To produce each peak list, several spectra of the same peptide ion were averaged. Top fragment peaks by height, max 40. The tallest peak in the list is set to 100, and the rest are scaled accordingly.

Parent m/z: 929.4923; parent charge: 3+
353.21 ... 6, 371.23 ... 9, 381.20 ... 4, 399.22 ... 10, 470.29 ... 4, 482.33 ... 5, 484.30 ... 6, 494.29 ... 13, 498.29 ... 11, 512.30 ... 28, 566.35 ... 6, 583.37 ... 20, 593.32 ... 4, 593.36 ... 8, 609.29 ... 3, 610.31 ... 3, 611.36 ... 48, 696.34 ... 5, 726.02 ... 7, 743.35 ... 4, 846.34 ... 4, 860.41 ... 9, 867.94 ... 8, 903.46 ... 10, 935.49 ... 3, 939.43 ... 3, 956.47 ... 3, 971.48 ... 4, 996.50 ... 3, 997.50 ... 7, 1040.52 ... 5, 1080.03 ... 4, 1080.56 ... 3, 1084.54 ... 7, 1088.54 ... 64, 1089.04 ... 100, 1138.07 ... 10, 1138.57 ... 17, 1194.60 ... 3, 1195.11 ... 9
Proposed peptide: EVGLLVPSWAPQTQVLAHGATGGFLTH [90%]
PTMs: none
Elemental formula: C128H196N34O36
Calculated monoisotopic mass: 2785.4551 Da
Bond coverage: 7 of 26
Order taken from the database: E1-L4, P7-S8, P11-H18, G19-H27
Marked peaks: 371.23 a4; 381.20 b4-H2O; 399.22 b4; 484.30 a5; 494.29 b5-H2O; 512.30 b5; 583.37 a6; 593.36 b6-H2O; 611.36 b6; 696.34 y14-NH3++; 860.41 y9; 867.94 y17++; 903.46 y18++; 996.50 y19++; 1080.03 y21-NH3++; 1088.54 y21++; 1089.04 y21++ isotope; 1138.07 y22++; 1138.57 y22++ isotope; 1194.60 y23++

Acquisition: Sample source (organism): Zea mays. Peptides were fragmented with CID.